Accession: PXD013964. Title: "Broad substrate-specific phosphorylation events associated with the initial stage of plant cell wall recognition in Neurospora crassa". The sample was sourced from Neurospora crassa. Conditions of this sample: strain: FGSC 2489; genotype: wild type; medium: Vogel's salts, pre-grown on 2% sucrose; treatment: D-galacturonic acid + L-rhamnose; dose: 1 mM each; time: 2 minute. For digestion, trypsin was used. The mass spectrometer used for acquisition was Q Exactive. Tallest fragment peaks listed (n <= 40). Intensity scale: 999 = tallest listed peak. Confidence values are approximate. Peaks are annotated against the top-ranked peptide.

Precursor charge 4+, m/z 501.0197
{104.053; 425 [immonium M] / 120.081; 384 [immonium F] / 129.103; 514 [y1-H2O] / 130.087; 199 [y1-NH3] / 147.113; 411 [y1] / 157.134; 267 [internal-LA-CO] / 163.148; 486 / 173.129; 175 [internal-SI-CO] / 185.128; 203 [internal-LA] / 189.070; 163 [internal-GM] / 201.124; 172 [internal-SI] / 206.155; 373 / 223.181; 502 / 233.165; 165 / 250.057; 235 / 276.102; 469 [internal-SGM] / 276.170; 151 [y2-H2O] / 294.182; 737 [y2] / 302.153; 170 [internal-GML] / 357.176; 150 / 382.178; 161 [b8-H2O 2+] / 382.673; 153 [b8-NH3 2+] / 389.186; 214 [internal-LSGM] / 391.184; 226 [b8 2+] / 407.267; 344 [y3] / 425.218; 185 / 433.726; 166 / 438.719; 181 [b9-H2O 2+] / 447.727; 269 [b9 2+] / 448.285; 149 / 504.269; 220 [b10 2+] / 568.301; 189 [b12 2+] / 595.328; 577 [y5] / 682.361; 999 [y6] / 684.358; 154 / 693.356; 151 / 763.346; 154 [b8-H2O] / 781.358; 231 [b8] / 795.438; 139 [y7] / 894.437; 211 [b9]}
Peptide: GKHDAANSILAGALSGMLFK
Conf.: near certain
Mods: none | Chemical formula: C88H145N25O26S | Calculated mass: 2000.0513 Da | Precursor error: -0.8 ppm | Bond coverage: 10 of 19 | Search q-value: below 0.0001 | Organism: Neurospora crassa